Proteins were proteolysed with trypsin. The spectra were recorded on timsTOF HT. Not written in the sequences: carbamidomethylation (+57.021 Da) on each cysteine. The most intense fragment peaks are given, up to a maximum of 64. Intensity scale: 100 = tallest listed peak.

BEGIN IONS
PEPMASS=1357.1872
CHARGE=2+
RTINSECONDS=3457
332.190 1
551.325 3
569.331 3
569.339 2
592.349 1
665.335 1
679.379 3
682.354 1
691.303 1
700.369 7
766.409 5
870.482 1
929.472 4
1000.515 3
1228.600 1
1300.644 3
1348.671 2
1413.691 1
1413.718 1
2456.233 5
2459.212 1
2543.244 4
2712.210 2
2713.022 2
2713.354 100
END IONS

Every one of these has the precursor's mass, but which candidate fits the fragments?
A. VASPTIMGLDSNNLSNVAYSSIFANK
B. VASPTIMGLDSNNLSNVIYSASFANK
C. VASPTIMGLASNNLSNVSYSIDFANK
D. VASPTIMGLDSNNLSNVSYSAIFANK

Answer: A
How many b and y ions match? 15 for A, 11 for B, 7 for C and 12 for D.

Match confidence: 0.99
Fragment ions: [(332.190, "y3"), (592.349, "y5"), (679.379, "y6"), (766.409, "y7"), (929.472, "y8"), (1000.515, "y9"), (1413.718, "y13"), (2456.233, "y23"), (1228.600, "y23 2+"), (2543.244, "y24"), (569.331, "b6"), (700.369, "b7"), (870.482, "b9"), (1300.644, "b13"), (1413.691, "b14"), (551.325, "b6-H2O"), (682.354, "b7-H2O"), (1348.671, "parent-NH3 2+"), (2713.354, "parent")]